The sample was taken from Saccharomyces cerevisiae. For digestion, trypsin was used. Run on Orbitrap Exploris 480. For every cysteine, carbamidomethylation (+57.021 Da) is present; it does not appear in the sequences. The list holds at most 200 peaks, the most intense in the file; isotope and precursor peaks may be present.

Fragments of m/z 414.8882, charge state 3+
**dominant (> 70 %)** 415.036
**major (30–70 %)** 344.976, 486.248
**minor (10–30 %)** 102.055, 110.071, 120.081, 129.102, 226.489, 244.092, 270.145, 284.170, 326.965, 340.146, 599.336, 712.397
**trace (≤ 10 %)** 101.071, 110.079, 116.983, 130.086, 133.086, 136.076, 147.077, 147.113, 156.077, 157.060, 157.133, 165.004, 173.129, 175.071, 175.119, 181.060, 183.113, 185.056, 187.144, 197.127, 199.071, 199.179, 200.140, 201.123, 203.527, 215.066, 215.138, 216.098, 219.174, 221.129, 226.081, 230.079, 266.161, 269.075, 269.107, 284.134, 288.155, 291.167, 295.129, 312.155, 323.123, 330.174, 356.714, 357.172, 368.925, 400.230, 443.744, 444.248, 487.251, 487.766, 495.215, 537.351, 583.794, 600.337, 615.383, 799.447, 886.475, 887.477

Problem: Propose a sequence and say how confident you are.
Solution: NEISSLLAMHK (prob. 0.99)

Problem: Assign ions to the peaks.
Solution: 102.055 [Imm-E], 110.071 [Imm-H], 129.102 [y1-H2O], 130.086 [y1-NH3], 147.113 [y1], 216.098 [a2], 226.081 [b2-H2O], 244.092 [b2], 266.161 [y2-H2O], 270.145 [internal ISS-H2O], 284.170 [y2], 288.155 [internal ISS], 340.146 [b3-NH3], 356.714 [y6 2+], 357.172 [b3], 400.230 [y7 2+], 443.744 [y8 2+], 444.248 [y8 2+ iso1], 486.248 [y4], 487.251 [y4 iso1], 599.336 [y5], 600.337 [y5 iso1], 799.447 [y7], 886.475 [y8], 887.477 [y8 iso1]

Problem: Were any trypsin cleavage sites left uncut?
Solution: Missed cleavages: none.

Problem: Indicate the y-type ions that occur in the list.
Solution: y1, y2, y4, y5, y6, y7 and y8.